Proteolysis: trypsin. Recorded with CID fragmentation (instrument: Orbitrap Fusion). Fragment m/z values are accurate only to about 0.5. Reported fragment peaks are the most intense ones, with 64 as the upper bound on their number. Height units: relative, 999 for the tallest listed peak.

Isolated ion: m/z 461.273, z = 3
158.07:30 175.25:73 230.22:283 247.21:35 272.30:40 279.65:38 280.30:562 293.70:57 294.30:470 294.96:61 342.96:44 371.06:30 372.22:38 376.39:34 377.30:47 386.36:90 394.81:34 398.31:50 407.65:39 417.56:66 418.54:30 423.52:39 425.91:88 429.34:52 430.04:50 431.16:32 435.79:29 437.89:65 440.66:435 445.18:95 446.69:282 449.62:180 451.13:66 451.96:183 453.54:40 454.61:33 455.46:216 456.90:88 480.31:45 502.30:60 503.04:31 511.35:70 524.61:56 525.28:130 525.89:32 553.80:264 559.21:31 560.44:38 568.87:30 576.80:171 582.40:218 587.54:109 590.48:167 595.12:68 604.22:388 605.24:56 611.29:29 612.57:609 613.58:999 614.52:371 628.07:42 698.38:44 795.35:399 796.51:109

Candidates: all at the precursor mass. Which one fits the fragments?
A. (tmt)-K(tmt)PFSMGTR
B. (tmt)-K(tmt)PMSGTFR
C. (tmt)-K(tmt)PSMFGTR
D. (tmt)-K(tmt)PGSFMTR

Answer: C

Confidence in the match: 0.99
Peak labels: 175.25 = y1, 480.31 = y4, 611.29 = y5, 698.38 = y6, 795.35 = y7, 398.31 = y7^2, 587.54 = b1, 294.30 = b1^2, 386.36 = b3^2, 451.96 = b4^2, 525.28 = b5^2, 553.80 = b6^2, 604.22 = b7^2, 455.46 = p-H2O^3, 796.51 = y7 M+1